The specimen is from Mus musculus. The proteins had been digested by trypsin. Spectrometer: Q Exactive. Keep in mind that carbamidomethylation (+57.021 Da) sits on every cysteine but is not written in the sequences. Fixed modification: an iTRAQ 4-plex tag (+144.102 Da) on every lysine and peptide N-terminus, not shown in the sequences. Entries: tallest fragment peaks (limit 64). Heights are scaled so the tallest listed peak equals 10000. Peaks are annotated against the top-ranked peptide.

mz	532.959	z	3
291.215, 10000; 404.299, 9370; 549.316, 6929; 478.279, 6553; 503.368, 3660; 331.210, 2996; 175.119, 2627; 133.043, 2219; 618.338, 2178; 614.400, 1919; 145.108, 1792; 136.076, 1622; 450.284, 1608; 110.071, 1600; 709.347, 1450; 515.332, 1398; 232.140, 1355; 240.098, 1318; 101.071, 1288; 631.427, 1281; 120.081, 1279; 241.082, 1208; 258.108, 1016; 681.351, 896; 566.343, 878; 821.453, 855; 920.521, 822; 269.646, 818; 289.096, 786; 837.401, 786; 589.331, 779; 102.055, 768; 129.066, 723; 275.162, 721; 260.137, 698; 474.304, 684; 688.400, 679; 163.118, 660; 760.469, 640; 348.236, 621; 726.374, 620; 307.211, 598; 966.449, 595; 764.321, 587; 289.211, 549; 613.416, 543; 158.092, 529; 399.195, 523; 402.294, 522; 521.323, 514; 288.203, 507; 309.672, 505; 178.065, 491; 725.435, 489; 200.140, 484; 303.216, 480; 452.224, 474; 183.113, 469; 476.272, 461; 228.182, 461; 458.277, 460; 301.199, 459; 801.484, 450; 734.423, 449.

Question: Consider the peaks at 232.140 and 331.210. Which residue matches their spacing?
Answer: Gap: 99.070 | Match: valine (V) | Residue mass: 99.068

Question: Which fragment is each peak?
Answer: y1 +K 291.215 | y2 +L 404.299 | y3 +V 503.368 | y4 +Q 631.427 | y5 +E 760.469 | b1 +S 232.140 | b2 +V 331.210 | b3 +F 478.279 | b4 +A 549.316 | b5 +C 709.347 | b6 +Q 837.401 | b7 +E 966.449 | y4-H2O 613.416 | y4-NH3 614.400 | a2 303.216 | a3 450.284 | a4 521.323 | a5 681.351 | QE-H2O internal 240.098 | QE internal 258.108 | CQ internal 289.096 | imm. Q 101.071 | imm. E 102.055 | imm. F 120.081 | imm. C(cam) 133.043 | intact tag 145.108

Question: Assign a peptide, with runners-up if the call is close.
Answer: SVFACQEQVLK - 99%

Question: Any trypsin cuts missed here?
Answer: No, none.

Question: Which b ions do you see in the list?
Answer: b1, b2, b3, b4, b5, b6 and b7.